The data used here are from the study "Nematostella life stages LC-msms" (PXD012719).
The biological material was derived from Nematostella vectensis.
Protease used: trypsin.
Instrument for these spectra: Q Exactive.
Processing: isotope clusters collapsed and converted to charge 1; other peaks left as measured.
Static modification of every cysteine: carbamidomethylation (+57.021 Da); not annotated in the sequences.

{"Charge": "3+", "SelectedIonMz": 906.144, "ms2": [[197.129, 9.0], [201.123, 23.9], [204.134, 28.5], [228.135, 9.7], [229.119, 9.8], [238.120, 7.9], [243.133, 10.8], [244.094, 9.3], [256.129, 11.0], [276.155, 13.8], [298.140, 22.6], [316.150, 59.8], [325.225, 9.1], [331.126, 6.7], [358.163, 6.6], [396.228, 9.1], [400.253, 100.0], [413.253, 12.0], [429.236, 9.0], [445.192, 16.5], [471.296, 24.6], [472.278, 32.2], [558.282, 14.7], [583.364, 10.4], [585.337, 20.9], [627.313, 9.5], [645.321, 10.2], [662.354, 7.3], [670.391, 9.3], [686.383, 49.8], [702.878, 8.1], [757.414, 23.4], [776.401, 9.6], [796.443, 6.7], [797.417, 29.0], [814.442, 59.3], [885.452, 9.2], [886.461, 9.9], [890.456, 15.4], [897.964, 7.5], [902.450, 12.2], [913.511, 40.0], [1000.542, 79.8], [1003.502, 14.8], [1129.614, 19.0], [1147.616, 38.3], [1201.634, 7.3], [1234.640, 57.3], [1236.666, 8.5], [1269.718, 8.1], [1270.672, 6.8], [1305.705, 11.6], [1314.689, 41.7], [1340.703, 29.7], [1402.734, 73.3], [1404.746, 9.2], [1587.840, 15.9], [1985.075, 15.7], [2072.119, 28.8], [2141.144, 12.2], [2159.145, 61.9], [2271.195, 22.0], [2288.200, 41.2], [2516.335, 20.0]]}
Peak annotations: 204.134 [y(2) +GK], 400.253 [y(4) +PV], 471.296 [y(5) +A], 585.337 [y(6) +N], 686.383 [y(7) +T], 814.442 [y(8) +Q], 913.511 [y(9) +V], 1000.542 [y(10) +S], 1147.616 [y(11) +F], 1234.640 [y(12) +S], 1402.734 [y(14) +PA], 1985.075 [y(20)], 2072.119 [y(21) +S], 2159.145 [y(22) +S], 2288.200 [y(23) +E], 2516.335 [y(25) +DL], 201.123 [b(2) +LS], 316.150 [b(3) +D], 429.236 [b(4) +L], 558.282 [b(5) +E], 902.450 [b(9)], 1129.614 [b(11) +KV], 1314.689 [b(13) +GQ], 796.443 [y(8)-18], 797.417 [y(8)-17], 2141.144 [y(22)-18], 2271.195 [y(23)-17], 298.140 [b(3)-18], 776.401 [b(16)-18^2], 197.129 [int(PV)], 228.135 [int(VQ)], 229.119 [int(DL)], 238.120 [int(PAS-18)], 243.133 [int(LE)], 256.129 [int(PAS)], 358.163 [int(DLE)], 413.253 [int(KVGQ)], 445.192 [int(SDLE)]
Possible peptides:
#1 LSDLESSGLKVGQPASFSVQTNAPVGK: 99%
Modified residues: none
Molecular formula: C118H194N32O41
Explained intensity: 78%
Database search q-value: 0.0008
Protein match: Calponin-homology (CH) domain-containing protein (NEMVEDRAFT_v1g239614, A7RNL3)
Protein positions: 3087-3113
Neutral mass: 2715.410 Da